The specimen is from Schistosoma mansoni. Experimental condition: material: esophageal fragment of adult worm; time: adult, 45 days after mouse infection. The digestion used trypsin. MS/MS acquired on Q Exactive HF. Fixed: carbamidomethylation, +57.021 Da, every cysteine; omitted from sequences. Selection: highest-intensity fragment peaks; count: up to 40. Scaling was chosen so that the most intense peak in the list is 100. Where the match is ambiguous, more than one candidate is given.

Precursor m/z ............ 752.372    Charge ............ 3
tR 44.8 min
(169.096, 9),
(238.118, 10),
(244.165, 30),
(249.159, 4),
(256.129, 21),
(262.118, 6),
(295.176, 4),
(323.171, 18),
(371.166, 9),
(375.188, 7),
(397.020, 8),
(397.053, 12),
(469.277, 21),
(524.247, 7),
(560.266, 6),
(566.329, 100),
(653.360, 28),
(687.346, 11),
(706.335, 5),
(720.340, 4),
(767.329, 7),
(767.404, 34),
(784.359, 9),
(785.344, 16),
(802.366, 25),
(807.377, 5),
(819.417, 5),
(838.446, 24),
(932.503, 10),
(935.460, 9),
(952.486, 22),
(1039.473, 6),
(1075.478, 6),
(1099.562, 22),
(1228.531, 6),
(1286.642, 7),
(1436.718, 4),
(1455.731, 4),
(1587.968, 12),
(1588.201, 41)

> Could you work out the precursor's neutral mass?
By the relation M = (m/z − 1.00728) × 3, M is 2254.094 Da.

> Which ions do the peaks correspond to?
int(PA) at 169.096, y2 at 244.165, b3-H2O at 256.129, int(FN) at 262.118, int(PPGA) at 323.171, b4 at 375.188, y5 at 469.277, b6 at 560.266, y6 at 566.329, y7 at 653.360, y8 at 767.404, b8-H2O at 784.359, b8-NH3 at 785.344, b8 at 802.366, y9 at 838.446, y10-NH3 at 935.460, y10 at 952.486, b11-H2O at 1039.473, y11 at 1099.562, y15-NH3 at 1436.718

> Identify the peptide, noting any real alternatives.
1) SSVTNANQPASVFNANSPPGAPK (0.99)

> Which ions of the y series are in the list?
y2, y5, y6, y7, y8, y9, y10 and y11.

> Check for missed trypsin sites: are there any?
None.